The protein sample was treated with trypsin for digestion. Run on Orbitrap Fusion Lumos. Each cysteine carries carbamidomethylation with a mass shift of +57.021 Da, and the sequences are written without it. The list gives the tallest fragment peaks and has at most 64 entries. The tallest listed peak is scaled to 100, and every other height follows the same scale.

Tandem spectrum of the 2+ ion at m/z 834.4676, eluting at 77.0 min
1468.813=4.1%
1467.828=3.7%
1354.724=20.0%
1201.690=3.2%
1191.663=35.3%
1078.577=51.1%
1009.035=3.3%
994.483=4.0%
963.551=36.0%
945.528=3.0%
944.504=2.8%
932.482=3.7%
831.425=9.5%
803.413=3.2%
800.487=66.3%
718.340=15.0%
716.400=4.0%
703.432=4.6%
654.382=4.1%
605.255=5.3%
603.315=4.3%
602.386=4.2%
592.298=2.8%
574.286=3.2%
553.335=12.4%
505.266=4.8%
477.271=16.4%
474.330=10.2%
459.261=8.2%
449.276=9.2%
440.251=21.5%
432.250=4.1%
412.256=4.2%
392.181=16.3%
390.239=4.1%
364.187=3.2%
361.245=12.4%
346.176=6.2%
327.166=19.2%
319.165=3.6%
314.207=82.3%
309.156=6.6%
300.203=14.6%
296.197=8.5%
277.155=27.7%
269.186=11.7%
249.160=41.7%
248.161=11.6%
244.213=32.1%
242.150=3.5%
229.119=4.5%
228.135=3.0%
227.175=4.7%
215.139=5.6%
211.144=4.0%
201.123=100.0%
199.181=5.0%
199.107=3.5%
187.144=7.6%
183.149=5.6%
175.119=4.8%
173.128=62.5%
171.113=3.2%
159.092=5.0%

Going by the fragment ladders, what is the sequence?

Precursor at m/z 834.4676 and 2+, hence neutral mass 1666.921 Da.

y ladder, starting at 19.018 for water plus a proton, read from the C-terminus:
y2 248.161: +229.143 = a mass that would fit K + T
y3 361.245: +113.084 = L/I
y4 474.330: +113.085 = L/I
y5 602.386: +128.056 = Q
y6 703.432: +101.046 = T
y7 800.487: +97.055 = P
y8 963.551: +163.064 = Y
y9 1078.577: +115.026 = D
y10 1191.663: +113.086 = L/I
y11 1354.724: +163.061 = Y
Beyond the last y ion, up to the whole peptide (MH+): 313.20 = a gap of unknown composition

The b series goes from the N-terminus, and its starting value is a proton (1.007):
b2 201.123: +200.116 = a mass that would fit L/I + S, or T + V
b3 314.207: +113.084 = L/I
b4 477.271: +163.064 = Y

Combined: <200.116>LYLDYPTQLL<229.143>. These steps give only the mass of each gap. Mass does not tell L from I, so L stands for either.

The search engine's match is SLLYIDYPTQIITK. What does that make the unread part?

Gap 200.116 -> SL (200.116)
Gap 229.143 -> TK (229.143)
Calculated mass 1666.918 Da; observed 1666.921 Da.

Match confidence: 99%
Assigned peaks: internal PT-CO at 171.11; a2 at 173.13; internal IT-CO at 187.14; internal PT at 199.11; internal LL-CO at 199.18; b2 at 201.12; internal IT at 215.14; internal LL at 227.18; internal ID at 229.12; internal QI at 242.15; y2 at 248.16; internal LY-CO at 249.16; internal LY at 277.16; b3-H2O at 296.20; internal PTQ-H2O at 309.16; b3 at 314.21; internal PTQ at 327.17; y3 at 361.25; internal LLY at 390.24; internal YID at 392.18; internal PTQI at 440.25; a4 at 449.28; b4-H2O at 459.26; y4 at 474.33; b4 at 477.27; internal LYID at 505.27; internal PTQII at 553.34; y5 at 602.39; internal PTQIIT at 654.38; y6 at 703.43; y7 at 800.49; y8 at 963.55; y9 at 1078.58; y10 at 1191.66; y11 at 1354.72